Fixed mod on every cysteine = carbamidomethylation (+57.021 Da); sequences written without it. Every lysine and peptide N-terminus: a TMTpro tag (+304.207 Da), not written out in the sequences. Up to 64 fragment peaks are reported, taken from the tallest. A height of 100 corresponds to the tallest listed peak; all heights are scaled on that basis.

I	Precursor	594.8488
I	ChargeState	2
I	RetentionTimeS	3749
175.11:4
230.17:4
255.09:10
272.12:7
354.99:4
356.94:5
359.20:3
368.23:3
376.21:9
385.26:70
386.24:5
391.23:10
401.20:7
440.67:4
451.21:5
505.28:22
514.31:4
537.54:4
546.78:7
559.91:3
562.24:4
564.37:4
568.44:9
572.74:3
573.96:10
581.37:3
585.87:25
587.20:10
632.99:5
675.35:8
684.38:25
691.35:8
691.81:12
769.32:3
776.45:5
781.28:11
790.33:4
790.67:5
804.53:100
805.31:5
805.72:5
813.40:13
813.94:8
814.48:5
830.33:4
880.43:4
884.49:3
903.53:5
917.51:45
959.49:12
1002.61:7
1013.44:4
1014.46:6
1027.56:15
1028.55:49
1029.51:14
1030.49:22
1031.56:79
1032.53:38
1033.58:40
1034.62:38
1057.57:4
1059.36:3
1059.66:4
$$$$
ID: AEGLELPR - 0.99
Modifications: only the fixed ones | Molecular formula: C46[13C]7H90N12[15N]2O16 | Mass error: -0.4 ppm | Explained intensity: 42% | Cleavages seen: 7 of 7 | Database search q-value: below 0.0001 | Species: Streptomyces formicae | Neutral mass: 1187.683 Da | Residues the ladder does not order: none
Assignments: 175.11 -> y1 | 255.09 -> y2-17 | 272.12 -> y2 | 368.23 -> y3-17 | 376.21 -> b1 | 385.26 -> y3 | 386.24 -> y3 isotope | 505.28 -> b2 | 514.31 -> y4 | 562.24 -> b3 | 585.87 -> precursor-18^2 | 675.35 -> b4 | 684.38 -> y6 | 776.45 -> a5 | 804.53 -> b5 | 813.40 -> y7 | 917.51 -> b6 | 1014.46 -> b7

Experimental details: The sample analysed here came from Streptomyces formicae. Sample details: material: whole-cell biomass; medium: SFM agar; time: 5 days growth. Cleaved with trypsin. Mass spectrometer: Orbitrap Eclipse. Fragmentation method: CID. Fragment m/z values are accurate only to about 0.5.